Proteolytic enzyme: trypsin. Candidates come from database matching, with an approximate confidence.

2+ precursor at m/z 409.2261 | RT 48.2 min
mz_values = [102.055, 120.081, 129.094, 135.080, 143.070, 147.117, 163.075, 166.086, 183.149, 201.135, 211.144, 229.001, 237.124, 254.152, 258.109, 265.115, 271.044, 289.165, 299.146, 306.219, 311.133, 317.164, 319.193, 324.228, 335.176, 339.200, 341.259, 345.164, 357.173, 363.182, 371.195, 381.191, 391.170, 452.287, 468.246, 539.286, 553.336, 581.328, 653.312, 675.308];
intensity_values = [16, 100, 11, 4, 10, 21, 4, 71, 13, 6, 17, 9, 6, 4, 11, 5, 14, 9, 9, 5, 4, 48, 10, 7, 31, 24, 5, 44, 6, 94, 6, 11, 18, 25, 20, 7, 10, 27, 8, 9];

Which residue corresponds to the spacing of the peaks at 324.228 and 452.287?
gap=128.059; residue=glutamine (Q); residue mass=128.059

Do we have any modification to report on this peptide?
No modification to report.

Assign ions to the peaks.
{"166.09": "y1 +F", "237.12": "y2 +A", "211.14": "b2 +LP", "324.23": "b3 +I", "452.29": "b4 +Q", "581.33": "b5 +E", "306.22": "b3-H2O", "183.15": "a2", "553.34": "a5", "339.20": "internal PIQ", "371.20": "internal IQE", "468.25": "internal PIQE", "539.29": "internal PIQEA", "102.06": "imm. E", "120.08": "imm. F"}

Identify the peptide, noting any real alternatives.
LPIQEAF
How sure: 95%

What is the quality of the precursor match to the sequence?
The theoretical m/z is 409.2264, which gives an error of -0.6 ppm.

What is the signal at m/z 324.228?
m/z 324.228 is assigned as b3, that is, the first 3 residues (LPI), charge 1+.

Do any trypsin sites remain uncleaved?
No missed sites.

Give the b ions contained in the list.
b2, b3, b4 and b5.